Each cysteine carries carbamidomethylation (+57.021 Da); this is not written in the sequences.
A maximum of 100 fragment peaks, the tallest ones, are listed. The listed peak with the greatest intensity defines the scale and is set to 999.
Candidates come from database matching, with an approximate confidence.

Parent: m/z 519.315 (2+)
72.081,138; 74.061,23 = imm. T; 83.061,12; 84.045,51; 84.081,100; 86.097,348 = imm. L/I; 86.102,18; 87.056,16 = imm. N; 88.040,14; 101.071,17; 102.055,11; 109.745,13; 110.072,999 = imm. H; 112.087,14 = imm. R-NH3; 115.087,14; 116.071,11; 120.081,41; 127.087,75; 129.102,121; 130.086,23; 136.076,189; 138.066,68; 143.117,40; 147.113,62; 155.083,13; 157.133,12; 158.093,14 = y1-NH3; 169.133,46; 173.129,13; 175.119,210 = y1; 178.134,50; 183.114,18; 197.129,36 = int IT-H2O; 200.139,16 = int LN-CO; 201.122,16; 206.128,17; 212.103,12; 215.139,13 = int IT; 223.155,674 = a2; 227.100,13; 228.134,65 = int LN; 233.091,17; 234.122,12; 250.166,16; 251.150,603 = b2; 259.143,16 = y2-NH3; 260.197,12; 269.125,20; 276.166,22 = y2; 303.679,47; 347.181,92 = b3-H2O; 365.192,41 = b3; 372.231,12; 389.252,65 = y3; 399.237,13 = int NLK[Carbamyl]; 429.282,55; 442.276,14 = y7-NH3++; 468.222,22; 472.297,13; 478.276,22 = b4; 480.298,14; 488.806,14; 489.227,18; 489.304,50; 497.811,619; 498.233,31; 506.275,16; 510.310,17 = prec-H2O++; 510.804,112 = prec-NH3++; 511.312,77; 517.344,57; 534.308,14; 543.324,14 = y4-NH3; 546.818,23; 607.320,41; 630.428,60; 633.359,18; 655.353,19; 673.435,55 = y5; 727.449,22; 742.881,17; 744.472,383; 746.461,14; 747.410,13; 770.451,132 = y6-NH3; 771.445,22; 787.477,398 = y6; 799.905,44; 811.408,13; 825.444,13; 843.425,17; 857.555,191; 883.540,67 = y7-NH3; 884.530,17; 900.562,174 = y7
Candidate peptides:
  HLNLK[Carbamyl]ITR (confidence 90%)
Monoisotopic mass: 1036.6142 Da
Bonds covered: 7 of 7
Stretches of unproven order: none

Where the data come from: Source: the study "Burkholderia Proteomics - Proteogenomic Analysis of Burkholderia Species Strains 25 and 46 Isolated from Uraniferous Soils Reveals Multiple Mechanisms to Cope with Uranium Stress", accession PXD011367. The sample was sourced from Burkholderia sp. H5.7(2011). The sample: strain: SRS-46; genome: SAMN08567954; material: cells; treatment: uranyl nitrate; dose: 1000 µM uranium; time: 1 day; medium: 4 M medium with 0.04% yeast extract. Protein cleavage by trypsin. Which instrument? Q Exactive.